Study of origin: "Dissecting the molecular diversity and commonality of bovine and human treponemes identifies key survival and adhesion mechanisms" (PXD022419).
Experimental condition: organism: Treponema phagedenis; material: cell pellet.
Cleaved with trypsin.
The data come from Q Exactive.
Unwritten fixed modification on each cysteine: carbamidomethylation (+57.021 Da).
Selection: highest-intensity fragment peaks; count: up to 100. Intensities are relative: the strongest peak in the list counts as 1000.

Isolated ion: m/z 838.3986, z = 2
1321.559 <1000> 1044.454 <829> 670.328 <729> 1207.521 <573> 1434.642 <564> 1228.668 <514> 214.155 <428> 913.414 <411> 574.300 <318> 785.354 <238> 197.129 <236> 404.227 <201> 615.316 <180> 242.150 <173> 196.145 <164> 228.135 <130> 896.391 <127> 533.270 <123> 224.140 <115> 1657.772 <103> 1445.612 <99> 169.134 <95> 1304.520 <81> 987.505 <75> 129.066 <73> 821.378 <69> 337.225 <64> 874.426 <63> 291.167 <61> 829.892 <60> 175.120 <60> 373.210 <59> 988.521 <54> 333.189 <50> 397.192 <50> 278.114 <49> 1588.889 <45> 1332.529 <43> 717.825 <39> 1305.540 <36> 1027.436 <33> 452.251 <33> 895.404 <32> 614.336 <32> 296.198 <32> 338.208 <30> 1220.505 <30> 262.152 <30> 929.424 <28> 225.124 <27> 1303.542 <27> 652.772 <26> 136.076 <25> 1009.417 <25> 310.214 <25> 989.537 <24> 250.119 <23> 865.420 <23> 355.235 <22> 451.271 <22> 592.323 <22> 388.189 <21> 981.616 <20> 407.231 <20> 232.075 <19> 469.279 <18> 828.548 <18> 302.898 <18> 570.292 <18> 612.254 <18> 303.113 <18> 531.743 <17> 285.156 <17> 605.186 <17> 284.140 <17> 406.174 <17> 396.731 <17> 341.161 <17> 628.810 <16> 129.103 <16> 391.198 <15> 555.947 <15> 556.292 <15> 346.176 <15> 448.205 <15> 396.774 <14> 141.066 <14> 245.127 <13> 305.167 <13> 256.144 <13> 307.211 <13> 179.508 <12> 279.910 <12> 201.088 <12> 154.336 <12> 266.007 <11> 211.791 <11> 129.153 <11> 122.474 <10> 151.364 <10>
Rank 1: QIINYMQDHEAASR [99%]
Chemical formula: C70H110N22O24S | Calculated mass: 1674.7784 Da | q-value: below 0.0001 | Source protein: Methyl-accepting chemotaxis protein (FUT82_16140, A0A0B7GWI5) | Measured neutral mass: 1674.783 Da
Marked peaks:
  175.12 y1+
  262.15 y2+
  333.19 y3+
  404.23 y4+
  533.27 y5+
  670.33 y6+
  785.35 y7+
  913.41 y8+
  1044.45 y9+
  1207.52 y10+
  1321.56 y11+
  1434.64 y12+
  717.83 y12++
  242.15 b2+
  355.24 b3+
  469.28 b4+
  245.13 y2-NH3+
  895.40 y8-H2O+
  896.39 y8-NH3+
  448.21 y8-H2O++
  1027.44 y9-NH3+
  1303.54 y11-H2O+
  652.77 y11-NH3++
  224.14 b2-H2O+
  225.12 b2-NH3+
  337.23 b3-H2O+
  338.21 b3-NH3+
  451.27 b4-H2O+
  452.25 b4-NH3+
  614.34 b5-H2O+
  615.32 b5-NH3+
  214.16 a2+
  829.89 precursor-NH3++
  201.09 internal EA
  228.14 internal IN
  250.12 internal NY-CO
  278.11 internal NY
  391.20 internal INY
  136.08 immonium Y